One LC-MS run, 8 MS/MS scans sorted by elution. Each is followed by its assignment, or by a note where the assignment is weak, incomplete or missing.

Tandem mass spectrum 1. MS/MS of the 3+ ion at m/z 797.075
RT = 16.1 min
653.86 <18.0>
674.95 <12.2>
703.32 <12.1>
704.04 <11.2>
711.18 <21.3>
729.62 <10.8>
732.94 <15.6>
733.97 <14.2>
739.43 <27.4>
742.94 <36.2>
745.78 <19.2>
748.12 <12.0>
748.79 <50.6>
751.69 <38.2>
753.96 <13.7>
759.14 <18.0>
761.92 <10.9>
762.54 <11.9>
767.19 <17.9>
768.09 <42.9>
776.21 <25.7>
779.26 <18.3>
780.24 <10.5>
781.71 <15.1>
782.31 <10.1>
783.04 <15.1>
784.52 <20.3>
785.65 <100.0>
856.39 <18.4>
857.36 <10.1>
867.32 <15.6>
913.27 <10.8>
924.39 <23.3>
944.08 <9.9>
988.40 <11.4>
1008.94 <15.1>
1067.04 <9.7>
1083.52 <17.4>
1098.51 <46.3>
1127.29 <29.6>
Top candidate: HGGYKPTDKHK(+57.02)TDLNHENLK, probability 20% or HGGYKPTDKH(+57.02)KTDLNHENLK, probability 20% or HGGYKPTDK(+57.02)HKTDLNHENLK, probability 15% or another sequence or form, probability 45%
The fragments leave the site open.
Annotation under the best match:
m/z 653.86: b11++
m/z 703.32: y11++
m/z 748.79: b19+++
m/z 751.69: y19+++
m/z 761.92: b13++
m/z 856.39: b8
m/z 857.36: b8 M+1
m/z 867.32: y7
m/z 944.08: b16++
m/z 1083.52: y9
m/z 1098.51: y18++

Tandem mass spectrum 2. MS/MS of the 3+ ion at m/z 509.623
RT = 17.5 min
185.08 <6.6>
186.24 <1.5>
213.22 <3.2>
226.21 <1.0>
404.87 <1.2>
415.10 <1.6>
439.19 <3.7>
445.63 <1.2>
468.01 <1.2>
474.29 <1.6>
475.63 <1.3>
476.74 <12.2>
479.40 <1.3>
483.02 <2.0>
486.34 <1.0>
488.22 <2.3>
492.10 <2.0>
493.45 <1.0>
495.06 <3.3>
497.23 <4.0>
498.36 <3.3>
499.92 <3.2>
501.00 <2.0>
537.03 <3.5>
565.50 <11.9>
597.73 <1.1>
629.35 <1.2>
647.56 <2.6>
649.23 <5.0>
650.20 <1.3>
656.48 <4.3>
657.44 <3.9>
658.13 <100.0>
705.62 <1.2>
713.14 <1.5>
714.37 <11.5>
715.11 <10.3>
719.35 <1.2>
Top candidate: unidentified

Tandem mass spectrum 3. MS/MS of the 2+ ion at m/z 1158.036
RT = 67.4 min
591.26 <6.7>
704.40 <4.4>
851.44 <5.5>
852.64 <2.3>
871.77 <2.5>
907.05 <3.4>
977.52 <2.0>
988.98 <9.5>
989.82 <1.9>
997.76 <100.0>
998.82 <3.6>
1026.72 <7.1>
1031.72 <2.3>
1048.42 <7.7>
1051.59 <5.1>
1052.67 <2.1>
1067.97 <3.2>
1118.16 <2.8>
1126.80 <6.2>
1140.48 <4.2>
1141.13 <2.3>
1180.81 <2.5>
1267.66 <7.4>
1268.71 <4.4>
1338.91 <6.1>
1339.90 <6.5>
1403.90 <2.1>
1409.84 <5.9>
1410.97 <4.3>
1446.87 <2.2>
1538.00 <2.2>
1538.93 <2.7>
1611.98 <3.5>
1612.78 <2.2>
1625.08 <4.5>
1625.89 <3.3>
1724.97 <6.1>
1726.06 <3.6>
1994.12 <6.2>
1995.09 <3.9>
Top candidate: (+57.02)-YTPSGQSGAAASESLFISNHAY, probability 70% or another sequence or form, probability 30%
Annotation:
m/z 591.26: y5
m/z 704.40: y6
m/z 851.44: y7
m/z 852.64: y7 M+1
m/z 977.52: b10
m/z 997.76: y20++
m/z 1031.72: b11-NH3
m/z 1051.59: y9
m/z 1052.67: y9 M+1
m/z 1180.81: y10
m/z 1267.66: y11
m/z 1268.71: y11 M+1
m/z 1338.91: y12
m/z 1409.84: y13
m/z 1410.97: y13 M+1
m/z 1446.87: b15-H2O
m/z 1538.00: y15
m/z 1611.98: b16
m/z 1724.97: b17
m/z 1726.06: b17 M+1
m/z 1994.12: y20
m/z 1995.09: y20 M+1

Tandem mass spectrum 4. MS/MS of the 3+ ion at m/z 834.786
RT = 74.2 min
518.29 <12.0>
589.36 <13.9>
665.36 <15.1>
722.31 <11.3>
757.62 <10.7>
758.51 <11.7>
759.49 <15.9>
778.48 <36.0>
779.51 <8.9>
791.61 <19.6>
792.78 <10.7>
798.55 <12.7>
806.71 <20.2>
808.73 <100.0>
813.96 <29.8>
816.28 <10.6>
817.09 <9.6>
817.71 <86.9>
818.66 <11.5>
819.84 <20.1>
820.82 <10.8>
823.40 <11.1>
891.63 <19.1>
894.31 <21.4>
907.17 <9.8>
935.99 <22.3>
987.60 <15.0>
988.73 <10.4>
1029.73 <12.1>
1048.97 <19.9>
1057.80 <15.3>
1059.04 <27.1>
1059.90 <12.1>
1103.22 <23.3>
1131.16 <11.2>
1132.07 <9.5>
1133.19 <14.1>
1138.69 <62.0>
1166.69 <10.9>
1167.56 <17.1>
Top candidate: GIAFEDVRVPK(+57.02)ENVLIGEGAGFK, probability 25% or GIAFEDVRVPKE(+57.02)NVLIGEGAGFK, probability 10% or another sequence or form, probability 65%
The fragments leave the site open.
Annotation under the best match:
m/z 518.29: b5
m/z 665.36: y7
m/z 758.51: y14++
m/z 778.48: y8
m/z 779.51: y8 M+1
m/z 806.71: b14++
m/z 891.63: y9
m/z 987.60: b9
m/z 988.73: b9 M+1
m/z 1057.80: y19++
m/z 1131.16: y20++
m/z 1166.69: y21++

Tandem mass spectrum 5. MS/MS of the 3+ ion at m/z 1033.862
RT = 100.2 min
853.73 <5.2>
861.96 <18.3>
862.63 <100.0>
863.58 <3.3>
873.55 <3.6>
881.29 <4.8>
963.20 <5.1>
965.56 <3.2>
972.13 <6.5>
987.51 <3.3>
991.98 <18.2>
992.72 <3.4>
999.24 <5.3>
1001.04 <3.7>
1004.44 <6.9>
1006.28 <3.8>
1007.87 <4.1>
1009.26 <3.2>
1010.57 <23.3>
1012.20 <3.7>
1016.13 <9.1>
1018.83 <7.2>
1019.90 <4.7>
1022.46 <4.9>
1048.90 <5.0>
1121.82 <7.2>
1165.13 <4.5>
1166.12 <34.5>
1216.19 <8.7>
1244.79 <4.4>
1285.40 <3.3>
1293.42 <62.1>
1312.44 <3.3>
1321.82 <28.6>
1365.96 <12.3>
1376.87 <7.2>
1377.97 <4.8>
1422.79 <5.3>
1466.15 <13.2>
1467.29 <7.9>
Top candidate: APSDSGPGTSFLGSDPAWASN(+0.98)LFVPLPVRR, probability 35% or another sequence or form, probability 65%
Annotation:
m/z 862.63: y15++ or y24+++
m/z 965.56: y8-H2O
m/z 991.98: y18++
m/z 1004.44: b11
m/z 1010.57: y29+++
m/z 1216.19: y22++
m/z 1244.79: y23++
m/z 1293.42: y24++
m/z 1321.82: y25++
m/z 1422.79: y27++
m/z 1466.15: y28++

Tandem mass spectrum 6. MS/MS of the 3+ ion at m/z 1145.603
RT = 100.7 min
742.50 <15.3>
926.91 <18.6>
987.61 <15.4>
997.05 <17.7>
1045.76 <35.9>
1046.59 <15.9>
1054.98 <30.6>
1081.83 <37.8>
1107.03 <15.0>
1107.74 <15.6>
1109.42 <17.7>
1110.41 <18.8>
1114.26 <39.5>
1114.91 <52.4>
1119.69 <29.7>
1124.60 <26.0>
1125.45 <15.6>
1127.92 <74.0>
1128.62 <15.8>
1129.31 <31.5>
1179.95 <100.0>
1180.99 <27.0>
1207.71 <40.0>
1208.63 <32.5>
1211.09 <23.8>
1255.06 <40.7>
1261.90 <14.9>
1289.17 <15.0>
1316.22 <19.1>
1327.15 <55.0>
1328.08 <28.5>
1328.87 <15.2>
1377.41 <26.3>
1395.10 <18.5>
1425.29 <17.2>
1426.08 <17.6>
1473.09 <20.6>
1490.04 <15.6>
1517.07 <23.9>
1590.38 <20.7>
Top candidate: SVTLEDGRTFTPGQGNNAYVFPGVALGVIAGGIR selected as M+1, probability 85% or another sequence or form, probability 15%
Protein match: NADP-dependent malic enzyme, mitochondrial (Me3, Q8BMF3); Stretches of unproven order: S1-R8, T9-T11, P12-Q14, G15-Y19, P22-V24, A25-L26, G27-A30, G31-R34
Annotation:
m/z 742.50: y8
m/z 926.91: y10
m/z 1045.76: b20-H2O++
m/z 1054.98: b20++
m/z 1114.26: y23++
m/z 1179.95: y13
m/z 1180.99: y13 M+1
m/z 1207.71: b11
m/z 1208.63: b11 M+1
m/z 1255.06: b24++
m/z 1289.17: y26++
m/z 1327.15: y14
m/z 1328.08: y14 M+1
m/z 1426.08: y15
m/z 1490.04: b14
m/z 1517.07: b30++

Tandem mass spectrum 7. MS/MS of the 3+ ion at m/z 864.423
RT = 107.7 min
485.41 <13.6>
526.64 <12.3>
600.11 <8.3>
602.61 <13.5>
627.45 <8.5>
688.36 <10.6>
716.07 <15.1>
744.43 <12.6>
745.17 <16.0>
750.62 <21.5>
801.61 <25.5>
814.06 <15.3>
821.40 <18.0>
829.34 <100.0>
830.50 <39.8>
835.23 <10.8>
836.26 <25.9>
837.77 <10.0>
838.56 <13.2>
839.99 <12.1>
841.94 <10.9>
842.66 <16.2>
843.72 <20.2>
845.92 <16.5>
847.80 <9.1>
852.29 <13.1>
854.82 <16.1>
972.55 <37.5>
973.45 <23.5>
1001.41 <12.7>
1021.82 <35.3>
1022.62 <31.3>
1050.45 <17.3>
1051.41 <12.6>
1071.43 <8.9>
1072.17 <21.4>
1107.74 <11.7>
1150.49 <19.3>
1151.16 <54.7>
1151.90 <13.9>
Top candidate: unknown

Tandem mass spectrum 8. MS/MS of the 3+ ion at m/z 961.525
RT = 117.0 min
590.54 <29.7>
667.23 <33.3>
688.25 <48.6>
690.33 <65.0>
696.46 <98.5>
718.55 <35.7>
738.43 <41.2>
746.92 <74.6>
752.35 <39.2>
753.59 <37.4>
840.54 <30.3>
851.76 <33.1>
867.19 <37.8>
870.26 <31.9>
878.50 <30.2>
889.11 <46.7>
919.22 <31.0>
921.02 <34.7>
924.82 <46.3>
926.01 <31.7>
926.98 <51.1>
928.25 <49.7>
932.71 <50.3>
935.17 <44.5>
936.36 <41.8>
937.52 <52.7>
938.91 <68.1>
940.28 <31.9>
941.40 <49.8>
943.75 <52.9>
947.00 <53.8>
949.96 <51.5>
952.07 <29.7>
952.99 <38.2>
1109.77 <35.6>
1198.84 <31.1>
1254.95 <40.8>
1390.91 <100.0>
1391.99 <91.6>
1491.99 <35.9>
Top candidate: LAQKVPTAN(+0.98)LENVLPLAEDFTEILSR, probability 45% or LAQ(+0.98)KVPTANLENVLPLAEDFTEILSR, probability 20% or LAQKVPTANLEN(+0.98)VLPLAEDFTEILSR, probability 15% or another sequence or form, probability 20%
The fragments leave the site open.
Protein match: Vitamin D-binding protein (Gc, P21614)
Annotation under the best match:
m/z 590.54: y10++
m/z 690.33: b13++
m/z 718.55: y6
m/z 746.92: b14++
m/z 752.35: y13++
m/z 924.82: b9
m/z 926.01: b9 M+1
m/z 952.07: b18++
m/z 1109.77: y9
m/z 1254.95: b23++
m/z 1390.91: y12
m/z 1391.99: y12 M+1

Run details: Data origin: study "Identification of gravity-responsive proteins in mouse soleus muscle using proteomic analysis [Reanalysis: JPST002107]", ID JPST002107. The sample is from Mus musculus. Soleus muscle proteins, apparently split into soluble and insoluble fractions, tryptic digestion, LC-MS/MS data-dependent acquisition on LTQ Orbitrap Elite; Mascot search against UniProt, 1% FDR; label-free quantification in Progenesis. Cleaved with trypsin. The instrument was LTQ Orbitrap Elite, and the fragmentation method was CID. Fragment masses are of low resolution, good to about 0.5 m/z.